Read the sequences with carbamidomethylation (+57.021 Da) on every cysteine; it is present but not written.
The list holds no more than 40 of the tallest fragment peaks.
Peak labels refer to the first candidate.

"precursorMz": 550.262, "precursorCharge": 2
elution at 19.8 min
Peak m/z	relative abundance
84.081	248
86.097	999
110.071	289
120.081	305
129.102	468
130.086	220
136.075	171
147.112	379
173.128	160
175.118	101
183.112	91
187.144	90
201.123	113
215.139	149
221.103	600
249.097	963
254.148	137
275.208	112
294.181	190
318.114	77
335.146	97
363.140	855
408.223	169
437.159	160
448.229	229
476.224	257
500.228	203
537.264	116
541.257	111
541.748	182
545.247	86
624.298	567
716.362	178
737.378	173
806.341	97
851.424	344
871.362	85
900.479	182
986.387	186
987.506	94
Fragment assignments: 147.112 -> y1 +K, 294.181 -> y2 +F, 408.223 -> y3 +N, 537.264 -> y4 +E, 624.298 -> y5 +S, 737.378 -> y6 +L, 851.424 -> y7 +N, 249.097 -> b2 +(pyro)-QH, 363.140 -> b3 +N, 476.224 -> b4 +L, 806.341 -> b7 +SEN, 129.102 -> y1-H2O, 130.086 -> y1-NH3, 545.247 -> b5-H2O, 221.103 -> a2, 335.146 -> a3, 448.229 -> a4, 541.257 -> precursor-H2O²⁺, 541.748 -> precursor-NH3²⁺, 173.128 -> int. LS-CO, 183.112 -> int. LS-H2O, 201.123 -> int. LS, 84.081 -> K-NH3 immonium, 86.097 -> L/I immonium, 110.071 -> H immonium, 120.081 -> F immonium
Ranked matches:
* (pyro)-QHNLSENFK	99%
Mods: cyclisation to pyroglutamate on the N-terminus; Elemental formula: C48H70N14O16; Explained intensity: 81%; Bonds covered: 7 of 8; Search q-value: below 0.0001; Protein: V-type proton ATPase subunit C (NEZAVI_LOCUS4465, A0A9P0GZW4); Protein positions: 29-37; Taxon: Nezara viridula; Precursor neutral mass: 1098.509 Da; Residues whose order the peaks leave open: Q1-H2

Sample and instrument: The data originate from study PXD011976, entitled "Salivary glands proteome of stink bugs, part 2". The specimen is from Nezara viridula. Digestion enzyme: trypsin. Acquired on Q Exactive Plus.